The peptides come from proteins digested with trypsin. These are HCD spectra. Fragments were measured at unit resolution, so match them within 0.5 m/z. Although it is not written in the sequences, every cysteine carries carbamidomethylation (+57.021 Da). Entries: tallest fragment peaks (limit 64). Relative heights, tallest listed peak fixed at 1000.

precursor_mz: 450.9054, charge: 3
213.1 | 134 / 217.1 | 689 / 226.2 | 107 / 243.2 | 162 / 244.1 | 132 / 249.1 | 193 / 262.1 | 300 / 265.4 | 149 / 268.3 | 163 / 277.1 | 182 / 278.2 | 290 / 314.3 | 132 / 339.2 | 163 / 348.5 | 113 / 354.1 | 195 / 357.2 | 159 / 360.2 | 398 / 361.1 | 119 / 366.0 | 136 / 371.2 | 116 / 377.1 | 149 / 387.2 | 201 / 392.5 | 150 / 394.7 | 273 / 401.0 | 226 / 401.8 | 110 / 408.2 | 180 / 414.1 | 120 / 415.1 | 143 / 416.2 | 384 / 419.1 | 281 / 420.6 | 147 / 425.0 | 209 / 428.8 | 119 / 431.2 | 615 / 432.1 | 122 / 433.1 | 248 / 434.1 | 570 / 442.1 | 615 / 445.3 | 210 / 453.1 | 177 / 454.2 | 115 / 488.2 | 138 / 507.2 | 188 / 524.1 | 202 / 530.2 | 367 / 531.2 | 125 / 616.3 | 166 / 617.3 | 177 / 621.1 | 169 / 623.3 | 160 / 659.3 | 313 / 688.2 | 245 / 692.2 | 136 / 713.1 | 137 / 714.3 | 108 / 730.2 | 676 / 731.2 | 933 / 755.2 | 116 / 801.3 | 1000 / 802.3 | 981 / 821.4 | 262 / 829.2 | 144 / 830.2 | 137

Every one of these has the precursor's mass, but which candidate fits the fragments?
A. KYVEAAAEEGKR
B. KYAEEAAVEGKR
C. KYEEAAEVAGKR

C

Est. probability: 99%
Peak assignments: y3 360.2, y4 431.2, y5 530.2, y6 659.3, y7 730.2, y8 801.3, b5 621.1, b6 692.2, b7 821.4, y3 13C 361.1, y4 13C 432.1, y5 13C 531.2